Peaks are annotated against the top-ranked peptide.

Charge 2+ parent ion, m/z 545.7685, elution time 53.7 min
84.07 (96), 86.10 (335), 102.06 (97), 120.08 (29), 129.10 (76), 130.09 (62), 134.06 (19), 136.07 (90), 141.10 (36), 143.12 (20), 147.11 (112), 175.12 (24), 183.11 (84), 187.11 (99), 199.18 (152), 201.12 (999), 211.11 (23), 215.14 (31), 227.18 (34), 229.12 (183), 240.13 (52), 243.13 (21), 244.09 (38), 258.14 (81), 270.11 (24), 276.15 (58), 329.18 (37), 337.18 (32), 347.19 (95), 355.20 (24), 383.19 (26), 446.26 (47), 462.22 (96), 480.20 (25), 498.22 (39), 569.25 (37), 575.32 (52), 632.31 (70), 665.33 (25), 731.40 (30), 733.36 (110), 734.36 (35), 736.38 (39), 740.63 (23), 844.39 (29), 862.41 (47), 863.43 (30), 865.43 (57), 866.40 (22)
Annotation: 147.11: y1+, 276.15: y2+, 347.19: y3+, 462.22: y4+, 733.36: y7+, 862.41: y8+, 229.12: b2+, 129.10: y1-H2O+, 130.09: y1-NH3+, 258.14: y2-H2O+, 329.18: y3-H2O+, 211.11: b2-H2O+, 498.22: b5-H2O+, 201.12: a2+, 215.14: internal TL, 243.13: internal LE, 86.10: immonium L/I, 102.06: immonium E
Candidates, best first:
1. DLEGTLDAEK (99%)
Monoisotopic mass: 1089.5190 Da | Backbone bonds with an ion: 6 of 9 | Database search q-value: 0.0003 | Protein: Ribonuclease Z (rnz, Q04LL3) | Observed mass: 1089.522 Da | Stretches of unproven order: D1-L2, G4-L6

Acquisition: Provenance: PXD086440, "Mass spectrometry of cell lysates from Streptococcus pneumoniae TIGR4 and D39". Species listed for the study: Streptococcus pneumoniae TIGR4 and Streptococcus pneumoniae D39. Sample details: strain: TIGR4; genotype: wild type; material: cell lysate; extract: size-exclusion fractions 4-5, >10 kDa, SDS-PAGE band. Proteins were subjected to digestion with trypsin. MS used: Q Exactive HF.